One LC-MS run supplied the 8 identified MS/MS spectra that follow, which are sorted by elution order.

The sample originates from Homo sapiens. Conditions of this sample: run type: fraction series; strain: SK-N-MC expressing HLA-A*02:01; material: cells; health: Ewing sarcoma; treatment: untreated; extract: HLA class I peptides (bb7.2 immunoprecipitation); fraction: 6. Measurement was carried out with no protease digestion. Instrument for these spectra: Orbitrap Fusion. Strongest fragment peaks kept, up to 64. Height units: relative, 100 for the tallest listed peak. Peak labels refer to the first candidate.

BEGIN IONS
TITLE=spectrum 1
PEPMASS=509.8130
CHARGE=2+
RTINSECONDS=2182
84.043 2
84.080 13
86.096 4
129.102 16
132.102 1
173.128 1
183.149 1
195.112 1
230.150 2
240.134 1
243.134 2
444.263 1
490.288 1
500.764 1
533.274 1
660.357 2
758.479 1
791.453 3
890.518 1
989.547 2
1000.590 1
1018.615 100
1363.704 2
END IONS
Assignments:
132.102 y(1)
490.288 y(4)
791.453 y(7)
890.518 y(8)
444.263 b(8)++
1018.615 parent
84.043 Imm-E-H2O
84.080 Imm-K-NH3
86.096 Imm-L/I
Suggested sequence: KVTTVTEKL
ID confidence: 0.85
Other possibilities: KVTTVTKEL (0.05)
Two adjacent residues could be the other way round.
Precursor error: +4.4 ppm; Protein match: Filamin A-interacting protein 1-like (FILIP1L, Q4L180); Residues: 531-539; Measured neutral mass: 1017.611 Da; Residues whose order the peaks leave open: T3-V5, T6-K8

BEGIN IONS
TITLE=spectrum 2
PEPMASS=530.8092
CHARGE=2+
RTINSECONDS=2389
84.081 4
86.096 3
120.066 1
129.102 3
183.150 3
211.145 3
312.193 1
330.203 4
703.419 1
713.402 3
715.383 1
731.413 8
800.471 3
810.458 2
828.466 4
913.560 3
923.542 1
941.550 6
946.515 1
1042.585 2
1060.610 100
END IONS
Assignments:
120.066 y(1)
330.203 y(3)
731.413 b(6)
828.466 b(7)
941.550 b(8)
312.193 y(3)-H2O
713.402 b(6)-H2O
810.458 b(7)-H2O
923.542 b(8)-H2O
703.419 a(6)
800.471 a(7)
913.560 a(8)
1060.610 parent
84.081 Imm-K-NH3
86.096 Imm-L/I
Suggested sequence: KMKETIPLT
ID confidence: 0.90
Other possibilities: none
Precursor error: +3.8 ppm; Protein match: G1/S-specific cyclin-D1 (CCND1, P24385); Residues: 112-120; Measured neutral mass: 1059.604 Da; Residues whose order the peaks leave open: K1-I6

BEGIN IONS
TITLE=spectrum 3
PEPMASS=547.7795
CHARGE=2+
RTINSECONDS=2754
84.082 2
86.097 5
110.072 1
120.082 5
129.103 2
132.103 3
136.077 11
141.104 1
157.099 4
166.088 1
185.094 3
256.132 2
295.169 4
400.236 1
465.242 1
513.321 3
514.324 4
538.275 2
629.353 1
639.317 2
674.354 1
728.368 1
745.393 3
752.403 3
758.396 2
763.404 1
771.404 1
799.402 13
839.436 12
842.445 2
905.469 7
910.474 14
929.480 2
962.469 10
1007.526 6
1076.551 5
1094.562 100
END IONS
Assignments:
166.088 y(1)
639.317 y(5)
752.403 y(6)
839.436 y(7)
910.474 y(8)
1007.526 y(9)
185.094 b(2)
256.132 b(3)
929.480 b(9)
465.242 b(9)++
157.099 a(2)
1094.562 parent
86.097 Imm-L/I
120.082 Imm-F
Suggested sequence: SPASIRTTDF
ID confidence: 0.99
Other possibilities: none
Precursor error: +3.7 ppm; Protein match: Protein FAM83D (FAM83D, Q9H4H8); Residues: 493-502; Measured neutral mass: 1093.544 Da; Residues whose order the peaks leave open: R6-D9

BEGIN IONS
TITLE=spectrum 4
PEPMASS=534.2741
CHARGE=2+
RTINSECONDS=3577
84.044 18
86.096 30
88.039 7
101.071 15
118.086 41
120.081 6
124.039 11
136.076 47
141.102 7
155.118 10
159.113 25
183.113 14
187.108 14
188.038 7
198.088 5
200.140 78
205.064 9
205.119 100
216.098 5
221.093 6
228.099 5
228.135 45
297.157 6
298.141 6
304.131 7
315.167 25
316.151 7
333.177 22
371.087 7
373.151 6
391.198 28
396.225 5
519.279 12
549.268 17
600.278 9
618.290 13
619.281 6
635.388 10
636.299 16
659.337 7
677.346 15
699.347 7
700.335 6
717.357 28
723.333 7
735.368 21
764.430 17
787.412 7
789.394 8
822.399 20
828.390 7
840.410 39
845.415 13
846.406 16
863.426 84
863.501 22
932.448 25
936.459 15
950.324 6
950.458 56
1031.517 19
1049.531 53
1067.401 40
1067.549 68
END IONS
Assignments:
118.086 y(1)
205.119 y(2)
333.177 y(3)
519.279 y(5)
677.346 y(7)
840.410 y(8)
228.135 b(2)
391.198 b(3)
549.268 b(5)
636.299 b(6)
735.368 b(7)
863.426 b(8)
950.458 b(9)
187.108 y(2)-H2O
315.167 y(3)-H2O
316.151 y(3)-NH3
659.337 y(7)-H2O
822.399 y(8)-H2O
618.290 b(6)-H2O
717.357 b(7)-H2O
845.415 b(8)-H2O
846.406 b(8)-NH3
932.448 b(9)-H2O
200.140 a(2)
198.088 int(QS-H2O)
216.098 int(QS)
221.093 int(YG)
84.044 Imm-Q-NH3
86.096 Imm-L/I
101.071 Imm-Q
136.076 Imm-Y
Suggested sequence: NLYGTSVQSV
ID confidence: 0.99
Other possibilities: none
Precursor error: +3.9 ppm; Protein match: Disks large homolog 2 (DLG2, Q15700); Residues: 753-762; Measured neutral mass: 1066.534 Da; Residues whose order the peaks leave open: N1-L2, G4-T5

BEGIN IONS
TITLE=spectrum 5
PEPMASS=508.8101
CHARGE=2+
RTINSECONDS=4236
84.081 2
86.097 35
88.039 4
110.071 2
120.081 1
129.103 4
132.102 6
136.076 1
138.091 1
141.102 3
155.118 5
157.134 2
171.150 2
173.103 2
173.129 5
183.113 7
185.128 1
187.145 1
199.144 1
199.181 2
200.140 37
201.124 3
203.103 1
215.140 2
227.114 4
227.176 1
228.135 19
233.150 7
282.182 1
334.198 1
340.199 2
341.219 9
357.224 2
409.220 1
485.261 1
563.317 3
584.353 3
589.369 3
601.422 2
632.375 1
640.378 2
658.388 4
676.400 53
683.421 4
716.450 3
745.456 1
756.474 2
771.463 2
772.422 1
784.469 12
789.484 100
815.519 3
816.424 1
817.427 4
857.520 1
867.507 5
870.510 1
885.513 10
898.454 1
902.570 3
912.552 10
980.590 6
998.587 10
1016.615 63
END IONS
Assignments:
132.102 y(1)
233.150 y(2)
589.369 y(5)
676.400 y(6)
789.484 y(7)
228.135 b(2)
341.219 b(3)
584.353 b(5)
784.469 b(7)
885.513 b(8)
215.140 y(2)-H2O
658.388 y(6)-H2O
867.507 b(8)-H2O
200.140 a(2)
756.474 a(7)
857.520 a(8)
1016.615 parent
173.129 int(LS-CO)
183.113 int(LS-H2O)
201.124 int(LS)
357.224 int(LSR)
86.097 Imm-L/I
Suggested sequence: QVLSRLSTL
ID confidence: 0.99
Other possibilities: none
Precursor error: +3.0 ppm; Protein match: Zinc finger protein 333 (ZNF333, Q96JL9); Residues: 541-549; Measured neutral mass: 1015.606 Da; Residues whose order the peaks leave open: Q1-V2, L6-S7

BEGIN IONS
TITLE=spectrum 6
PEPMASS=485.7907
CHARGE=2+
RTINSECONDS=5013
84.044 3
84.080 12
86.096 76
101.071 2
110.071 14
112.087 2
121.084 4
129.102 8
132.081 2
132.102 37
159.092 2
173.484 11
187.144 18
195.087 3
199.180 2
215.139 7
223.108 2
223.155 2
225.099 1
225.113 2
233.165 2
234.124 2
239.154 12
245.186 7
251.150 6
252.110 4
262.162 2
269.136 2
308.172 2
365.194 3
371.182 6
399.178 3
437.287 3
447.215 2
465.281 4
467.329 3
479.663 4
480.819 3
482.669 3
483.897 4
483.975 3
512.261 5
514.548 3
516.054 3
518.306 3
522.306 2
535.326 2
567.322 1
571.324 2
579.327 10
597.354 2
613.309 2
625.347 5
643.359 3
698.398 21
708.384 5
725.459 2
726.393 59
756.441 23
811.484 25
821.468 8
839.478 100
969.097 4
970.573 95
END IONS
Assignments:
132.102 y(1)
245.186 y(2)
643.359 y(6)
756.441 y(7)
215.139 b(2)
465.281 b(4)
522.306 b(5)
579.327 b(6)
726.393 b(7)
839.478 b(8)
708.384 b(7)-H2O
821.468 b(8)-H2O
187.144 a(2)
437.287 a(4)
698.398 a(7)
811.484 a(8)
970.573 parent
195.087 int(HG)
223.155 int(LH-CO)
251.150 int(LH)
252.110 int(HGG)
308.172 int(LHG)
365.194 int(LHGG)
399.178 int(HGGF)
86.096 Imm-L/I
110.071 Imm-H
Suggested sequence: TILHGGFLL
ID confidence: 0.99
Other possibilities: none
Precursor error: +2.2 ppm; Protein match: Gem-associated protein 4 (GEMIN4, P57678); Residues: 13-21; Measured neutral mass: 969.567 Da; Residues whose order the peaks leave open: T1-I2

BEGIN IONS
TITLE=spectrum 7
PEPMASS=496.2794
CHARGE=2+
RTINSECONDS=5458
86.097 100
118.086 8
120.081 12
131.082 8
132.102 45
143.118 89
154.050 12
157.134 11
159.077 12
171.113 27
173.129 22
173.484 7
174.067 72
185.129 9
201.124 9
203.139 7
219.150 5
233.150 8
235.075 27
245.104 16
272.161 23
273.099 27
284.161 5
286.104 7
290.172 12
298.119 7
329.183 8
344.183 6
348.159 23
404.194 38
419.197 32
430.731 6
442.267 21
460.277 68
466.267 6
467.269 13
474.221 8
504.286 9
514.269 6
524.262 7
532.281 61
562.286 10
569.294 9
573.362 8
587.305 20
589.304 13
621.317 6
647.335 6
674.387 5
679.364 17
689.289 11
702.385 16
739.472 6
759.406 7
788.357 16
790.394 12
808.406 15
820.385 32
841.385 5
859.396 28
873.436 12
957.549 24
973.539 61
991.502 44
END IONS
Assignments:
132.102 y(1)
233.150 y(2)
290.172 y(3)
460.277 y(5)
573.362 y(6)
235.075 b(2)
348.159 b(3)
419.197 b(4)
532.281 b(5)
589.304 b(6)
702.385 b(7)
759.406 b(8)
272.161 y(3)-H2O
442.267 y(5)-H2O
739.472 y(8)-H2O
284.161 b(3)-CH4SO
514.269 b(5)-H2O
504.286 a(5)
674.387 a(7)
329.183 int(GIGT)
86.097 Imm-L/I
Suggested sequence: SM[Oxidation]LAIGIGTL
ID confidence: 0.99
Other possibilities: none
Precursor error: +2.3 ppm; Protein match: NADH dehydrogenase [ubiquinone] 1 alpha subcomplex subunit 13 (NDUFA13, Q9P0J0); Residues: 34-43; Measured neutral mass: 990.544 Da; Residues whose order the peaks leave open: S1-M2

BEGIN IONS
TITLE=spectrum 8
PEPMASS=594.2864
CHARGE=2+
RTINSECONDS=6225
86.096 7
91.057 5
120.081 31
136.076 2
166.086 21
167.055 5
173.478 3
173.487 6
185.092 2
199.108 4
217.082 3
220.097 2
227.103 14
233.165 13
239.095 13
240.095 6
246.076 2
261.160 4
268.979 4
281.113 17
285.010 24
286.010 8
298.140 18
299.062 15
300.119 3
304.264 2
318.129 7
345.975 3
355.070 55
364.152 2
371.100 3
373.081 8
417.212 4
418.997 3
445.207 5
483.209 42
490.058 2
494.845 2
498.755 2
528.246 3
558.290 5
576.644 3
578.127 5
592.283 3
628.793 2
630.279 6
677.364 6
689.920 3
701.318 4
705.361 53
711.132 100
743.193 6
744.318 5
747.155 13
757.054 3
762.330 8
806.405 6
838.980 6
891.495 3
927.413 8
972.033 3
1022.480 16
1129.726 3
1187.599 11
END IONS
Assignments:
166.086 y(1)
281.113 y(2)
483.209 y(4)
630.279 y(5)
701.318 y(6)
927.413 y(8)
261.160 b(2)
558.290 b(5)
705.361 b(6)
806.405 b(7)
1022.480 b(9)
364.152 y(3)-H2O
233.165 a(2)
677.364 a(6)
298.140 int(PEA)
300.119 int(TTD-H2O)
318.129 int(TTD)
445.207 int(PEAF)
86.096 Imm-L/I
120.081 Imm-F
Suggested sequence: FLPEAFTTDF
ID confidence: 0.99
Other possibilities: none
Precursor error: +3.0 ppm; Protein match: ER degradation-enhancing alpha-mannosidase-like protein 3 (EDEM3, Q9BZQ6); Residues: 384-393; Measured neutral mass: 1186.558 Da; Residues whose order the peaks leave open: F1-L2, P3-E4